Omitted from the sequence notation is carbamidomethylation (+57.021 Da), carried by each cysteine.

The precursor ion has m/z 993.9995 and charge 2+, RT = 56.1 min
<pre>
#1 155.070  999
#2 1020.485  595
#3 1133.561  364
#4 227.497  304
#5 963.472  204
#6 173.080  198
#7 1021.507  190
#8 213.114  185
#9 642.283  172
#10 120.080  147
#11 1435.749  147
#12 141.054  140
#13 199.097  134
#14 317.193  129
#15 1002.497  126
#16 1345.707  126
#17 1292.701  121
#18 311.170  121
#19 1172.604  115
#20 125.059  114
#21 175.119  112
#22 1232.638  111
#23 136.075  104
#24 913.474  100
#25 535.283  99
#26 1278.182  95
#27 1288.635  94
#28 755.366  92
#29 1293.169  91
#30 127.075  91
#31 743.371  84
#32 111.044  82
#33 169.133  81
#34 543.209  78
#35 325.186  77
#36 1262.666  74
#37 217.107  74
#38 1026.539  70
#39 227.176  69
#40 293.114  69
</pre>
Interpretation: SYYEVLVLGGGSGGISMAAR
ID confidence: 0.90
Chemical formula: C87H139N23O28S
Matched intensity: 35%
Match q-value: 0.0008
Measured neutral mass: 1985.984 Da
Residues the ladder does not order: S1-E4, G10-M17
Matched peaks:
<pre>
#1 155.070  999 "n/a"
#2 1020.485  595 "y12"
#3 1133.561  364 "y13"
#4 227.497  304 "n/a"
#5 963.472  204 "y11"
#6 173.080  198 "n/a"
#7 1021.507  190 "n/a"
#8 213.114  185 "n/a"
#9 642.283  172 "b5"
#10 120.080  147 "n/a"
#11 1435.749  147 "n/a"
#12 141.054  140 "n/a"
#13 199.097  134 "n/a"
#14 317.193  129 "y3"
#15 1002.497  126 "y12-H2O"
#16 1345.707  126 "y15"
#17 1292.701  121 "n/a"
#18 311.170  121 "n/a"
#19 1172.604  115 "n/a"
#20 125.059  114 "n/a"
#21 175.119  112 "y1"
#22 1232.638  111 "y14"
#23 136.075  104 "imm(Y)"
#24 913.474  100 "n/a"
#25 535.283  99 "n/a"
#26 1278.182  95 "n/a"
#27 1288.635  94 "n/a"
#28 755.366  92 "b6"
#29 1293.169  91 "n/a"
#30 127.075  91 "n/a"
#31 743.371  84 "n/a"
#32 111.044  82 "n/a"
#33 169.133  81 "n/a"
#34 543.209  78 "b4"
#35 325.186  77 "n/a"
#36 1262.666  74 "n/a"
#37 217.107  74 "n/a"
#38 1026.539  70 "n/a"
#39 227.176  69 "n/a"
#40 293.114  69 "n/a"
</pre>

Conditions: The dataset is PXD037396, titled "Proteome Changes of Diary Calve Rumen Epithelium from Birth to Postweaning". Sample origin: Bos taurus. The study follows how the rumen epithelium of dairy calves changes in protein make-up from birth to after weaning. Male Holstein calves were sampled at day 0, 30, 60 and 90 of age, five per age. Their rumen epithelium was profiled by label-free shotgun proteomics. Experimental condition: strain: Holstein; material: rumen epithelium. The protein sample was treated with trypsin for digestion. Fragmentation was carried out by HCD, with Q Exactive HF as the instrument.